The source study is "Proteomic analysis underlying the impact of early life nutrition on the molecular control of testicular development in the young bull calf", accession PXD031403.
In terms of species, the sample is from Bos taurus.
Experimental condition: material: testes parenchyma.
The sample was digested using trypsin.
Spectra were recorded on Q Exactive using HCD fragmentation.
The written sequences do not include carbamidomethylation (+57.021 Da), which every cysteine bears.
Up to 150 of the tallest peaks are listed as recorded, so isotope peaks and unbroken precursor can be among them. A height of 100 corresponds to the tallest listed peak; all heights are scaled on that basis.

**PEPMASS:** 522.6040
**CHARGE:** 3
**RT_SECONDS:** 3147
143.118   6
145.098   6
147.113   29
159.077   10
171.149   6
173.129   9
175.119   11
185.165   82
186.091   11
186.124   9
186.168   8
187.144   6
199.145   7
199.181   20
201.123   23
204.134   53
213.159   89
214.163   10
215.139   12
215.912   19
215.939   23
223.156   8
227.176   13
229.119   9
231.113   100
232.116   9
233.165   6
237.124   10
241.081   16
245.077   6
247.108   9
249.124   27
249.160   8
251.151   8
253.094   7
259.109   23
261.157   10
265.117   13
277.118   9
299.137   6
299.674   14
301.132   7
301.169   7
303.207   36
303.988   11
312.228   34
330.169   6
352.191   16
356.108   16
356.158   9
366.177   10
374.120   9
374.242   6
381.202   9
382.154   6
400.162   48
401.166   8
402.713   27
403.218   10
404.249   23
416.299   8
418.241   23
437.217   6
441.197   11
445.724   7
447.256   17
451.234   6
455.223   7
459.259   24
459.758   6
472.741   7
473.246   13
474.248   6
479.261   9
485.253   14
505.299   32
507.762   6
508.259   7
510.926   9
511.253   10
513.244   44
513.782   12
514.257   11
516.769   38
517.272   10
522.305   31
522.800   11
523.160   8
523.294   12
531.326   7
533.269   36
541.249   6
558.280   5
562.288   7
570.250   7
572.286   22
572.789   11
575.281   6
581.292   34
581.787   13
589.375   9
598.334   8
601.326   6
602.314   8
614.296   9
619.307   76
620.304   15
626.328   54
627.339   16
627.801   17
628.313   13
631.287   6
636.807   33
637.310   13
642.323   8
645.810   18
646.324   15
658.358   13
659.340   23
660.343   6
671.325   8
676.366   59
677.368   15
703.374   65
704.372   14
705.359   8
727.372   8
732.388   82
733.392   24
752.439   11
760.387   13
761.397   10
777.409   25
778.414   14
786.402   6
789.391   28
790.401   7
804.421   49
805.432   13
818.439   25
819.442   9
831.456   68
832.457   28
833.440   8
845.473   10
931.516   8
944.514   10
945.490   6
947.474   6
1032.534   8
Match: FDHILYTGNTTVGK
How sure: almost certain
Lower-ranked matches: none in contention
Modifications: none; Theoretical neutral mass: 1564.7886 Da; Explained intensity: 24%; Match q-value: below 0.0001; Protein match: Aldehyde dehydrogenase family 3 member A2 (ALDH3A2, A0A3Q1LJ52); Taxon: Bos taurus; Measured neutral mass: 1564.790 Da
Ions assigned:
m/z 147.113: y1
m/z 186.124: y2-18
m/z 204.134: y2
m/z 301.169: y6-18^2
m/z 303.207: y3
m/z 330.169: y7-17^2
m/z 366.177: int. DHI
m/z 382.154: b3-18
m/z 400.162: b3
m/z 401.166: b3 iso1
m/z 404.249: y4
m/z 445.724: b7^2
m/z 479.261: int. DHIL
m/z 485.253: a4
m/z 505.299: y5
m/z 513.244: b4
m/z 598.334: a5
m/z 601.326: y6-18
m/z 602.314: y6-17
m/z 626.328: b5
m/z 658.358: y7-18
m/z 659.340: y7-17
m/z 660.343: y7-17 iso1
m/z 676.366: y7
m/z 677.368: y7 iso1
m/z 760.387: y8-17
m/z 761.397: a6
m/z 777.409: y8
m/z 778.414: y8 iso1
m/z 789.391: b6
m/z 790.401: b6 iso1
m/z 947.474: b8
Looks chimeric with: EFEEDLTGIDDRK [z=3] - b2 277.118, y3 418.241, y4 533.269, y6 703.374, y7 804.421, y9 1032.534